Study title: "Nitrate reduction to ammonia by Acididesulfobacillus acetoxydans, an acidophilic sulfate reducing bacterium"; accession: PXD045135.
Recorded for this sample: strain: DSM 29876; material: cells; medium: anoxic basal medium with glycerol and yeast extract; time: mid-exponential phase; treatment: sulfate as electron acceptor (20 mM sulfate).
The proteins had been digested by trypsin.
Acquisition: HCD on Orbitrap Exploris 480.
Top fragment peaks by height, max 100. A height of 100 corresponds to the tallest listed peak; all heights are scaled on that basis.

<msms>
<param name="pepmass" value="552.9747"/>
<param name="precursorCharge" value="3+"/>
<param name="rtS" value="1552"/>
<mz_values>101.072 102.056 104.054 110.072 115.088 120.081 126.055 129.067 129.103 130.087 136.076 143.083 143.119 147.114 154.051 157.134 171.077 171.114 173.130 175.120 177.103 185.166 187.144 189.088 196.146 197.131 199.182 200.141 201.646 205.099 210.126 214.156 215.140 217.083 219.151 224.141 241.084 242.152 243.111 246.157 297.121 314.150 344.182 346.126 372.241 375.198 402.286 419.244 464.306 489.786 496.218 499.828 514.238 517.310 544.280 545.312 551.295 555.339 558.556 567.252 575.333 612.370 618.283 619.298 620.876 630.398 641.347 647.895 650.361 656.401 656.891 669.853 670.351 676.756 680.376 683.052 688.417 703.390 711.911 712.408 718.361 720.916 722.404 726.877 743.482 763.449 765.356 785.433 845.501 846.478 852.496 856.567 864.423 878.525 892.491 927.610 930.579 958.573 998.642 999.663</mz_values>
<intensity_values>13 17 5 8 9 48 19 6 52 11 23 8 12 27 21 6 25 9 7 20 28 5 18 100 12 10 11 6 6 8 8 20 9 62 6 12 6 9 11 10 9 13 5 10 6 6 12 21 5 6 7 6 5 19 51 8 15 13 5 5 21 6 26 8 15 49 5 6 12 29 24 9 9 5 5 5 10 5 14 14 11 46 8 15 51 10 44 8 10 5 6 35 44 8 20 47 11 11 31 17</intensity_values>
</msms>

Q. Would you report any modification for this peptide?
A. Nope.

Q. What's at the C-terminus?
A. K (lysine).

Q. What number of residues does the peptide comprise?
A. It contains 15 residues.

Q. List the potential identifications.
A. {"SEEANQAALLLDRVK": "near certain, 99%"}

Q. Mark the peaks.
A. 101.072 = imm Q | 102.056 = imm E | 129.103 = y1-H2O | 130.087 = y1-NH3 | 147.114 = y1 | 189.088 = a2 | 201.646 = y3^2+ | 217.083 = b2 | 314.150 = int(ANQ) | 346.126 = b3 | 372.241 = y6^2+ | 402.286 = y3 | 464.306 = y8^2+ | 499.828 = y9^2+ | 517.310 = y4 | 555.339 = y10-NH3^2+ | 620.876 = y11^2+ | 630.398 = y5 | 656.401 = y12^2+ | 711.911 = y13-H2O^2+ | 712.408 = y13-NH3^2+ | 720.916 = y13^2+ | 743.482 = y6 | 785.433 = y14^2+ | 856.567 = y7 | 927.610 = y8 | 998.642 = y9

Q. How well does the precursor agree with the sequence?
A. We calculate m/z 552.9687, so the error is +10.9 ppm.

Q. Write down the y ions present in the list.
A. y1, y3, y4, y5, y6, y7, y8, y9, y11, y12, y13 and y14.

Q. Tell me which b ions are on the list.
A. b2 and b3.